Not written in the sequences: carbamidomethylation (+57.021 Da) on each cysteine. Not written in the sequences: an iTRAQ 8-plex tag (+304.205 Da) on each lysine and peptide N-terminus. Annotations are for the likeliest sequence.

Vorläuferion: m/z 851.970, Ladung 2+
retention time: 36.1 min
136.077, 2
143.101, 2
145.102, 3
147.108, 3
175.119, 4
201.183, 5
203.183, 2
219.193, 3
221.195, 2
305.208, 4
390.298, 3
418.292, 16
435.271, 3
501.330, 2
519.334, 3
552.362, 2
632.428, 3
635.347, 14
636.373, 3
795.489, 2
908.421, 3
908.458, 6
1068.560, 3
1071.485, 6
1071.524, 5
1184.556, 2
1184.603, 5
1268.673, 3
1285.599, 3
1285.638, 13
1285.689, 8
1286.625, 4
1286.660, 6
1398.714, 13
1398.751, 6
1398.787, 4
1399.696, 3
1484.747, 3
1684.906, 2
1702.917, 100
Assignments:
418.29 b(1)
635.35 y(5)
1285.64 y(11)
908.46 y(8)
1071.52 y(9)
1184.60 y(10)
175.12 y(1)
390.30 a(1)
1268.67 b(9)
435.27 y(3)
632.43 b(3)
501.33 b(2)-18
795.49 b(4)
136.08 Imm-Y
Suggested sequence: ITLYGTDAEIFR (firm)
Modified residues: only the fixed ones
Monoisotopic mass: 1701.9244 Da
Cleavages seen: 7 of 11
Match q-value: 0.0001
Protein's organism: Arachis hypogaea
Order not shown by the fragments: G5-D7, A8-E9, I10-F11

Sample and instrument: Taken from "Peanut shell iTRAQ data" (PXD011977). The sample was prepared from Arachis hypogaea. Sample details: run type: fraction series; material: shell; extract: high-pH reversed-phase peptide fraction; itraq channels: mixed treatment conditions. The protease used was trypsin. For these measurements the instrument was TripleTOF 5600.